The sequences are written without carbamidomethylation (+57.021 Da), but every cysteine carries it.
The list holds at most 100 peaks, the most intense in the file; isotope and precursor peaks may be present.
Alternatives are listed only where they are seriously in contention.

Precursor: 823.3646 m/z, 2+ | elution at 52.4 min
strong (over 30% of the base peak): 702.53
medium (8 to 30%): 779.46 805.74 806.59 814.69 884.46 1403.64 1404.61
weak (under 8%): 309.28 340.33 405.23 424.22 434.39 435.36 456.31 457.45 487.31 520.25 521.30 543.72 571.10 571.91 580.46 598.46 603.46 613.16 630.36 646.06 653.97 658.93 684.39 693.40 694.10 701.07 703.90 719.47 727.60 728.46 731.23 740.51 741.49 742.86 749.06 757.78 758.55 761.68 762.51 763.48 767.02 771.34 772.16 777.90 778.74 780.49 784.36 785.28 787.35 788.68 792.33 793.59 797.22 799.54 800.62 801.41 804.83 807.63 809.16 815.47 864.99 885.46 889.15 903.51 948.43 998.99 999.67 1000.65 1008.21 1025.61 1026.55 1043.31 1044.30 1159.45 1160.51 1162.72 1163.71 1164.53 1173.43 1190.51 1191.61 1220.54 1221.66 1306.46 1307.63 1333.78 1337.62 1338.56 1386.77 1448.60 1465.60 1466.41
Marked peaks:
702.53,y11²⁺
1403.64,y11
814.69,p-H2O²⁺
884.46,y7
1404.61,y11+i
603.46,y4
456.31,y3
693.40,y11-H2O²⁺
1159.45,y9
740.51,y5
885.46,y7+i
1190.51,b10
1043.31,b9
762.51,b6
999.67,y8
580.46,y9²⁺
1465.60,b12
1160.51,y9+i
1191.61,b10+i
1000.65,y8+i
1466.41,b12+i
763.48,b6+i
457.45,y3+i
1044.30,b9+i
741.49,y5+i
Best candidate: NQPFCDGSHFFQR[+6.0201]
How sure: firm, 99%
Other possibilities: none
Chemical formula: C66[13C]6H98N22O21S
Error: -3.2 ppm
Explained intensity: 59%
Bond coverage: 8 of 12
Order not fixed by the main ion series: N1-Q2, P3-F4, G7-S8, F11-Q12

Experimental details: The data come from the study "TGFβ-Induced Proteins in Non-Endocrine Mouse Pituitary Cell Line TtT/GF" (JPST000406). Sample: Mus musculus. The digestion used trypsin. Spectra were acquired on LTQ Orbitrap. Fragment m/z values are accurate only to about 0.5.